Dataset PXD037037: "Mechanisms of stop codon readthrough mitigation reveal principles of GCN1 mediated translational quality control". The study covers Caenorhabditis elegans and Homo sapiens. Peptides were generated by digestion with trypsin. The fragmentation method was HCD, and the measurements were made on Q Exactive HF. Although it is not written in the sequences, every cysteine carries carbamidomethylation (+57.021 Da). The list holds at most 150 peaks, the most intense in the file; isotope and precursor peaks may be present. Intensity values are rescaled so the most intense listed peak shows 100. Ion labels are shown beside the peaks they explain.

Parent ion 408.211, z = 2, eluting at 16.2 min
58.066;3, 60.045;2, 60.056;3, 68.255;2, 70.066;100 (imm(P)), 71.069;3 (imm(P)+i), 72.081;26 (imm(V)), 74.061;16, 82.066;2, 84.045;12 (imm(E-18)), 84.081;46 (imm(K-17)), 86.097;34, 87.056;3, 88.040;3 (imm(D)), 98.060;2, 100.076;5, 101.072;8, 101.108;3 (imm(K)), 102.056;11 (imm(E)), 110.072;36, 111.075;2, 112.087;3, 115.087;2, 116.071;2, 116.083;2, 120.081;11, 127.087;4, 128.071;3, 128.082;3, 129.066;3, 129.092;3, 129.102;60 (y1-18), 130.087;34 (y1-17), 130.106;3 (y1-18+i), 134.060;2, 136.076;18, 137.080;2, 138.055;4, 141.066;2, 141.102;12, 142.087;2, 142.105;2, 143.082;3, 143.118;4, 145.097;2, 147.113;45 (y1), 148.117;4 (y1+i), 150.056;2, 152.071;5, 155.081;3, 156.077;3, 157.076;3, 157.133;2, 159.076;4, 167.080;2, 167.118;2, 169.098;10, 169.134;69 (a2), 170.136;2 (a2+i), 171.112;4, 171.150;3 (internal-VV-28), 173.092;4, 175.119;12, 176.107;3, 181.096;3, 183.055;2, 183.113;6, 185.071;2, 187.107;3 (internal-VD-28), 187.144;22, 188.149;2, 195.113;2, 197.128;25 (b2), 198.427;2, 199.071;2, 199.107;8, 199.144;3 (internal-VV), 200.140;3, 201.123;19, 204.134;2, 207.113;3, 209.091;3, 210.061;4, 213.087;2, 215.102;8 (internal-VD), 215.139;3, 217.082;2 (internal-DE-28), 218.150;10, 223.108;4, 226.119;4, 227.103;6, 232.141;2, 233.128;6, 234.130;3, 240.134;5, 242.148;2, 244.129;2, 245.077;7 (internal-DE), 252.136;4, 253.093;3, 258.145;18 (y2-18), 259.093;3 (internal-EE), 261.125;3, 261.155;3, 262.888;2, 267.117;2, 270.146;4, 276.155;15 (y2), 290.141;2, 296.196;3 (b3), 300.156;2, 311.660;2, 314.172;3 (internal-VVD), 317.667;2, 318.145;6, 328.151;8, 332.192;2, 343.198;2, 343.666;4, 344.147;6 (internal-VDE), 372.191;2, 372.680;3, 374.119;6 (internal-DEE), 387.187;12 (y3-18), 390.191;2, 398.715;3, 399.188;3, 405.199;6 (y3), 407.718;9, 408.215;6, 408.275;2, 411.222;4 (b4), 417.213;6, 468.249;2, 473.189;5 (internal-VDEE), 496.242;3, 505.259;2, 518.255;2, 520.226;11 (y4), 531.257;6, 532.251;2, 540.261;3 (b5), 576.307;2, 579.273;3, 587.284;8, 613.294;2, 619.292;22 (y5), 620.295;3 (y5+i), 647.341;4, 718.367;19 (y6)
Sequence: PVVDEEK (prob. 99%)
Chemical formula: C35H58N8O14; Calculated mass: 814.4072 Da; Matched intensity: 54%; Bonds covered: 6 of 6; Neutral mass: 814.407 Da; Order taken from the database: none